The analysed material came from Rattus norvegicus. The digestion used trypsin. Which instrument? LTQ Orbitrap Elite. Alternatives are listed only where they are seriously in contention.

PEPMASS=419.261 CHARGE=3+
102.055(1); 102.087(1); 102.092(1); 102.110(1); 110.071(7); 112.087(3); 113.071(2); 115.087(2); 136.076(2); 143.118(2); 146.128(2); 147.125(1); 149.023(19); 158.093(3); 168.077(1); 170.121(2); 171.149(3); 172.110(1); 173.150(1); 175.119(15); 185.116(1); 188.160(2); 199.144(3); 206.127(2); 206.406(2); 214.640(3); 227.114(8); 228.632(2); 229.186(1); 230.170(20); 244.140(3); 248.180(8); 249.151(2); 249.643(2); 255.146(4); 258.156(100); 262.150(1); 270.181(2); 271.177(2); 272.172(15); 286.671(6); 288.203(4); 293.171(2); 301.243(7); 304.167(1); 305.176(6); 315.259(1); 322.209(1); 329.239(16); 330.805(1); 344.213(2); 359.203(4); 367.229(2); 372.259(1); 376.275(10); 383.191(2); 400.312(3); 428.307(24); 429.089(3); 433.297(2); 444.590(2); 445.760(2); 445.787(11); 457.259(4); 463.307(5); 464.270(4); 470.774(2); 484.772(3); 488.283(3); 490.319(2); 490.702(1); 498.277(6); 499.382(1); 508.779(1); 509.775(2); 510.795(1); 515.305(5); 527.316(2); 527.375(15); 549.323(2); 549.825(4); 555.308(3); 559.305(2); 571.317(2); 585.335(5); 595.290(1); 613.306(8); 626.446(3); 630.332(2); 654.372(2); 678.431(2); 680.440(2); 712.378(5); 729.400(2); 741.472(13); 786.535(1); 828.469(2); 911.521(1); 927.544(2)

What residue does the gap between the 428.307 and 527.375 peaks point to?
Here the gap is 99.068, a match for valine (V) with its residue mass of 99.068.

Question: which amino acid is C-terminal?
R (arginine).

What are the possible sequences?
(tmt)-VVVVDSRPR
Confidence: 0.99

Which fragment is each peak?
112.087 is imm(R-NH3) | 158.093 is y1-NH3 | 171.149 is int VV-CO | 175.119 is y1 | 199.144 is int VV | 206.127 is y3-NH3^2+ | 214.640 is y3^2+ | 230.170 is intact tag | 244.140 is int SR | 249.151 is y4-H2O^2+ | 249.643 is y4-NH3^2+ | 255.146 is y2-NH3 | 258.156 is y4^2+ | 272.172 is y2 | 301.243 is a1 | 329.239 is b1 | 400.312 is a2 | 428.307 is b2 | 464.270 is y8^2+ | 498.277 is y4-NH3 | 499.382 is a3 | 515.305 is y4 | 527.375 is b3 | 613.306 is y5-NH3 | 626.446 is b4 | 630.332 is y5 | 712.378 is y6-NH3 | 729.400 is y6 | 741.472 is b5 | 828.469 is y7 | 927.544 is y8

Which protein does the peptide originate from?
Translation initiation factor eIF2B subunit delta (Eif2b4, Q63186), residues 359 to 367.

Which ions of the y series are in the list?
y1, y2, y3, y4, y5, y6, y7 and y8.